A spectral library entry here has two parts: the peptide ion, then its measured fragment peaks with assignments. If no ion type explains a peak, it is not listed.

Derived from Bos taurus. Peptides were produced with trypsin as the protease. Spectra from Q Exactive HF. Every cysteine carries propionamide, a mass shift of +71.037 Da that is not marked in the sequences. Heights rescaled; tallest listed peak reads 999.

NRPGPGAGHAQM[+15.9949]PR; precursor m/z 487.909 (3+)
466.577(999) = precursor-CH4SO^3
110.072(512) = Imm-H
707.358(461) = b8
554.305(320) = y5-CH4SO
618.302(264) = y5
422.712(252) = b9^2
458.237(181) = b10^2
175.119(168) = y1
378.185(165) = y6^2
547.265(160) = y4
483.270(140) = y4-CH4SO
254.125(135) = b2-NH3
271.152(130) = b2
596.285(121) = y12^2
346.185(119) = y6-CH4SO^2
482.245(108) = precursor-H2O^3 13C
650.336(104) = b7
522.264(96) = b11^2
481.906(91) = precursor-H2O^3
579.302(84) = b6
564.291(81) = y12-CH4SO^2
679.362(69) = a8
406.696(66) = y7^2
622.341(61) = a7
255.144(60) = y2-NH3
425.223(60) = b4
158.092(59) = y1-NH3
272.172(57) = y2
519.254(53) = y10^2
101.071(49) = Imm-Q
691.361(46) = y6-CH4SO
Confidence: 99%